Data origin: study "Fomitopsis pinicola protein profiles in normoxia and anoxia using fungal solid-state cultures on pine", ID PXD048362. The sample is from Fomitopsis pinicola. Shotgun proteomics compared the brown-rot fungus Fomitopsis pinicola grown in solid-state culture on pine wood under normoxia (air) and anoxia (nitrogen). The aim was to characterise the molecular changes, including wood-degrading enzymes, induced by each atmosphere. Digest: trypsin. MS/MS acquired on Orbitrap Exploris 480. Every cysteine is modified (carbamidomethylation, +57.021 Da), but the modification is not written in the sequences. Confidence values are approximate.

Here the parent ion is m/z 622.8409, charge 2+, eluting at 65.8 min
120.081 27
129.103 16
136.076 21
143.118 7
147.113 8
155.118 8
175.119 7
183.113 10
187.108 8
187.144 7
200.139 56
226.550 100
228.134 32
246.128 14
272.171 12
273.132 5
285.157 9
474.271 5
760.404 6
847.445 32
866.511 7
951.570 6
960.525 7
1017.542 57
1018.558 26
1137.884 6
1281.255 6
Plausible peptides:
* NIGISNFNIPR (0.99)
Modified residues: none
Elemental formula: C55H89N17O16
Monoisotopic mass: 1243.6673 Da
Precursor mass error: -0.1 ppm
Matched intensity: 49%
Backbone bonds with an ion: 6 of 10
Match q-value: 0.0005
Observed mass: 1243.667 Da
Residues whose order the peaks leave open: N1-I2, N6-I9
Identified fragments: 120.081 = immonium F, 175.119 = y1, 200.139 = a2, 228.134 = b2, 272.171 = y2, 285.157 = b3, 760.404 = y6, 847.445 = y7, 960.525 = y8, 1017.542 = y9